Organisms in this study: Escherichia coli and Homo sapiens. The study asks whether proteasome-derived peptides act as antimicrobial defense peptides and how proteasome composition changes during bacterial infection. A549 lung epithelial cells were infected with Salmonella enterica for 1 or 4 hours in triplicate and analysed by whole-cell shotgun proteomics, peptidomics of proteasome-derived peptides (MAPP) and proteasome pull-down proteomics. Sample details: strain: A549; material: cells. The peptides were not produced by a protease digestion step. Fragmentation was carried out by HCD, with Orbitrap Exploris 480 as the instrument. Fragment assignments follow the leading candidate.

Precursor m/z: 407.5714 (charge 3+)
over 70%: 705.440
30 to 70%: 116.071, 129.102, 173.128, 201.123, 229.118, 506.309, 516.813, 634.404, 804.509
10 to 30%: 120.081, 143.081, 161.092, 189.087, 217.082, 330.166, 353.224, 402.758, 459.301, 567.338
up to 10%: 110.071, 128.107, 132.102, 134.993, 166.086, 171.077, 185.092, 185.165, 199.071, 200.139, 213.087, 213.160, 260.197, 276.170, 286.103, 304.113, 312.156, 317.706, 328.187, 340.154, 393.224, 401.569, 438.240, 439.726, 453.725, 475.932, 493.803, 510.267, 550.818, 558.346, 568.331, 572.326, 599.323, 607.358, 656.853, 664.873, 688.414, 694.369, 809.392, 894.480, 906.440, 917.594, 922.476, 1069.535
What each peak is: 166.086 is y1; 393.224 is y3; 506.309 is y4; 634.404 is y5; 317.706 is y5^2; 705.440 is y6; 353.224 is y6^2; 804.509 is y7; 402.758 is y7^2; 917.594 is y8; 459.301 is y8^2; 516.813 is y9^2; 567.338 is y10^2; 189.087 is b2; 304.113 is b3; 688.414 is y6-NH3; 171.077 is b2-H2O; 286.103 is b3-H2O; 161.092 is a2; 401.569 is p-H2O^3; 185.165 is internal-LV-CO; 199.071 is internal-TD-H2O; 200.139 is internal-AK; 201.123 is internal-DL-CO; 213.160 is internal-LV; 217.082 is internal-TD; 229.118 is internal-DL; 312.156 is internal-TDL-H2O; 328.187 is internal-DLV; 330.166 is internal-TDL; 120.081 is F immonium
Possible sequences:
- STDLVAKLRAF (99%)
Mods: none; Molecular formula: C55H93N15O16; Backbone bonds with an ion: 9 of 10; From protein: T-complex protein 1 subunit alpha (TCP1, P17987); Protein positions: 460-470; Measured neutral mass: 1219.692 Da